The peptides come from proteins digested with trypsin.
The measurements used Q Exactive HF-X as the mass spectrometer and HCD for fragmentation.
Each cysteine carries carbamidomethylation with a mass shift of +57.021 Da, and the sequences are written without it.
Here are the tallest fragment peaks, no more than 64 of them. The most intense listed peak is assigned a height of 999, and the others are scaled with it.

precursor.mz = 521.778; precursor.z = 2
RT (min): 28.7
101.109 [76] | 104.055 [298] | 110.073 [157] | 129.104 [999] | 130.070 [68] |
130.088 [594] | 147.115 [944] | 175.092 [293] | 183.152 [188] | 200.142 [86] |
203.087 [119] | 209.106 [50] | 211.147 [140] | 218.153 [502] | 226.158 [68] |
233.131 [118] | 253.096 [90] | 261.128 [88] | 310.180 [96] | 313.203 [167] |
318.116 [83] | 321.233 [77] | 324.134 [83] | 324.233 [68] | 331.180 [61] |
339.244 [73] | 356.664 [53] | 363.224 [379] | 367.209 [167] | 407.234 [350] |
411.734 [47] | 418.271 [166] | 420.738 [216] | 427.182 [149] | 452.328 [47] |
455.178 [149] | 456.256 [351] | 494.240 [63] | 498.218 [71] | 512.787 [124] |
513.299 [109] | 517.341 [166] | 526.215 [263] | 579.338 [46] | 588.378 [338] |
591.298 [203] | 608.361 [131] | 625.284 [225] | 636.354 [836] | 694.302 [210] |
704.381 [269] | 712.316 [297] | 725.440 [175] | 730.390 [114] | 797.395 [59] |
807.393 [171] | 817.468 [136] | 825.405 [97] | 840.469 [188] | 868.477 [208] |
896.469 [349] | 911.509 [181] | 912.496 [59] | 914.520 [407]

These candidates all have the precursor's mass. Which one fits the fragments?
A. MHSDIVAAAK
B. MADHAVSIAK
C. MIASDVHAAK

Option B, MADHAVSIAK.

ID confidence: 0.99
Matched peaks: 101.109 imm. K, 104.055 imm. M, 110.073 imm. H, 129.104 y1-H2O, 130.088 y1-NH3, 147.115 y1, 175.092 a2, 200.142 y2-H2O, 203.087 b2, 209.106 int. HA, 218.153 y2, 253.096 int. DH, 318.116 b3, 324.134 int. ADH, 356.664 b7^2, 363.224 y7^2, 411.734 y8-H2O^2, 418.271 y4, 420.738 y8^2, 427.182 a4, 455.178 b4, 456.256 y9^2, 498.218 a5, 517.341 y5, 526.215 b5, 588.378 y6, 625.284 b6, 694.302 b7-H2O, 712.316 b7, 725.440 y7, 807.393 b8-H2O, 825.405 b8, 840.469 y8, 911.509 y9
Looks chimeric with: GVRPPEPYK, charge 2, m/z 521.79; its peaks: 310.180 y2, 313.203 b3, 407.234 y3, 636.354 b6, 730.390 y6, 896.469 b8